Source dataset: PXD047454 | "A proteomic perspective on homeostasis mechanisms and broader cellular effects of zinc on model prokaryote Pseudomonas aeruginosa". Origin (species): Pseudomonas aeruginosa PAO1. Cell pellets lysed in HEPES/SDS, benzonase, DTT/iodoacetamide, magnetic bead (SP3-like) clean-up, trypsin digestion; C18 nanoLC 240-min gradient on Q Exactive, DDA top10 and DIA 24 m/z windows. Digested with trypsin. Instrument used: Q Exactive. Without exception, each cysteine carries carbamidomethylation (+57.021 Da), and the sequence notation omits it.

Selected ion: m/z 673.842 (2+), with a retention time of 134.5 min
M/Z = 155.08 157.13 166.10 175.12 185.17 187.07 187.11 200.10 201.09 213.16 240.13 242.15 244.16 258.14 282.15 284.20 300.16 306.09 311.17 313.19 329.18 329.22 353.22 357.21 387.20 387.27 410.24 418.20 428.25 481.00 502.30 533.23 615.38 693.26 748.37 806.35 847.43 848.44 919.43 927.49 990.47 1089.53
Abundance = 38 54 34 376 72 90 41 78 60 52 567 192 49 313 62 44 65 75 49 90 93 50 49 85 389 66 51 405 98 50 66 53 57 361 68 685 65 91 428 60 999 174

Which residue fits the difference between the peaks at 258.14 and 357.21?
The spacing comes out at 99.07. That corresponds to valine (V), residue mass 99.07.

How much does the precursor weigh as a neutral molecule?
By the relation M = (m/z − 1.00728) × 2, M is 1345.669 Da.

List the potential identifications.
GSLVAILCDGGER
Probability: 99%

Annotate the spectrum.
175.12: y1; 185.17: int(LV-CO); 213.16: int(LV); 240.13: b3-H2O; 258.14: b3; 284.20: int(LVA); 329.22: a4; 357.21: b4; 410.24: b5-H2O; 418.20: y4; 428.25: b5; 533.23: y5; 693.26: y6; 806.35: y7; 919.43: y8; 990.47: y9; 1089.53: y10
Probable co-eluting peptide: EGLAQVVFDPDR, 2+, precursor 673.34. Ions: 187.07: b2; 300.16: b3; 387.20: y3; 748.37: y6; 847.43: y7